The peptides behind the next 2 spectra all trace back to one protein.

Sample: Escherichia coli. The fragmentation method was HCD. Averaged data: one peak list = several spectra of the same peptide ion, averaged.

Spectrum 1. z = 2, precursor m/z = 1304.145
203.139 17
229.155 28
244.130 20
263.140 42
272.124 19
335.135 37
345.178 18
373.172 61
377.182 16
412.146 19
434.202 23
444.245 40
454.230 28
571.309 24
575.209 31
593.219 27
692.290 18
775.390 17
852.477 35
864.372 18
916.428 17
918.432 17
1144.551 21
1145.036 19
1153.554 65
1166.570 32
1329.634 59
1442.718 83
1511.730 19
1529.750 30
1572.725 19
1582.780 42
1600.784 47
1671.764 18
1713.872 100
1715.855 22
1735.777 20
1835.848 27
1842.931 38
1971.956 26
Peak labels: {"b16": 1713.872, "b13": 1442.718, "b21++": 1153.554, "b4": 373.172, "b12": 1329.634, "b15": 1600.784, "b15-H2O": 1582.780, "internal YV": 263.140, "internal GNY": 335.135, "b11": 1166.570, "b14": 1529.750, "b5-H2O": 454.230, "b18": 1971.956, "b6": 571.309, "internal GNYV": 434.202, "b21-H2O++": 1144.551, "b14-H2O": 1511.730, "internal DGV": 272.124, "b21-NH3++": 1145.036, "a4": 345.178, "b9": 916.428, "y2": 203.139, "internal NYV": 377.182}
Peptide matches:
#1 VTDGVVTDEIHYLSAIEEGNYVIA (prob. 99%)

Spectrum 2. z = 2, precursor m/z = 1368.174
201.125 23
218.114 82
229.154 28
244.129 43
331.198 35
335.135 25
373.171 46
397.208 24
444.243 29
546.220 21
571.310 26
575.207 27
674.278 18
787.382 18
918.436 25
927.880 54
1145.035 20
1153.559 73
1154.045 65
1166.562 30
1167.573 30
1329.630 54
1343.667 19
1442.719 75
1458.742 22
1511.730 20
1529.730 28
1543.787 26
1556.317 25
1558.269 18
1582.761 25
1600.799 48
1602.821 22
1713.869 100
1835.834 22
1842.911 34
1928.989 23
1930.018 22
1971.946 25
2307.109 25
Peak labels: {"b16": 1713.869, "y2": 218.114, "b13": 1442.719, "b21++": 1153.559, "b21++ M+1": 1154.045, "b12": 1329.630, "b15": 1600.799, "b4": 373.171, "y3": 331.198, "b17": 1842.911, "b11 M+1": 1167.573, "b11": 1166.562, "b14": 1529.730, "b6": 571.310, "b18": 1971.946, "internal GNY": 335.135, "b15-H2O": 1582.761, "b2": 201.125, "b14-H2O": 1511.730, "b21-NH3++": 1145.035, "b8": 787.382}
Peptide matches:
#1 VTDGVVTDEIHYLSAIEEGNYVIAQ (prob. 99%)

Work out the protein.
DNA-directed RNA polymerase subunit beta (rpoB, P0A8V2).

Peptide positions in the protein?
VTDGVVTDEIHYLSAIEEGNYVIA (594-617), VTDGVVTDEIHYLSAIEEGNYVIAQ (594-618).

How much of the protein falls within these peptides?
Out of 1342 residues, 25; that is 2%.